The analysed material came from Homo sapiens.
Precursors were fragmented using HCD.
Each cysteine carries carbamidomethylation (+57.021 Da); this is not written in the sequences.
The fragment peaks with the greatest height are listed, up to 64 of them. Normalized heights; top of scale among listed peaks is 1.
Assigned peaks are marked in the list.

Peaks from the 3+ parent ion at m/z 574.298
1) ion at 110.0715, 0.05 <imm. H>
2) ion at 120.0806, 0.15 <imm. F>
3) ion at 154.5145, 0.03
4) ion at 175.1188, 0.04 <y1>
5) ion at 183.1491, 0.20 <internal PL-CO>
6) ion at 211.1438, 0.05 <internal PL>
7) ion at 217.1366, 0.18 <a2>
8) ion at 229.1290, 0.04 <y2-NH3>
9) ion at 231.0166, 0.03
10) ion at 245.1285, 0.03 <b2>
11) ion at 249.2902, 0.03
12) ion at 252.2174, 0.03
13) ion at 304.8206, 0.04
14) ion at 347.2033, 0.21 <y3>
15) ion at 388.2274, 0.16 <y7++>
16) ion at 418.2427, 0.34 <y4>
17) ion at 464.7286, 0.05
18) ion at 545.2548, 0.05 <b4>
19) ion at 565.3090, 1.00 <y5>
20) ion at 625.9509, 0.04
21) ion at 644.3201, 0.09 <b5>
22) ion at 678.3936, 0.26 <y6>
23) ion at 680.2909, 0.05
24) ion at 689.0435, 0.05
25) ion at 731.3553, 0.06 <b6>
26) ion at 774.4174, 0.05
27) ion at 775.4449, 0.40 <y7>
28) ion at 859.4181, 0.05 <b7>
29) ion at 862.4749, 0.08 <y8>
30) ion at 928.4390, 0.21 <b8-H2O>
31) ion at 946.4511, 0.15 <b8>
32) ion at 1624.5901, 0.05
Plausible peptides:
* MLYHVSQSPLFATAR (99%)
PTMs: none
Elemental formula: C78H121N21O21S
Calculated mass: 1719.8767 Da
Share of listed intensity explained: 90%
Bonds covered: 11 of 14
Order not fixed by the main ion series: M1-L2, Y3-H4, T13-A14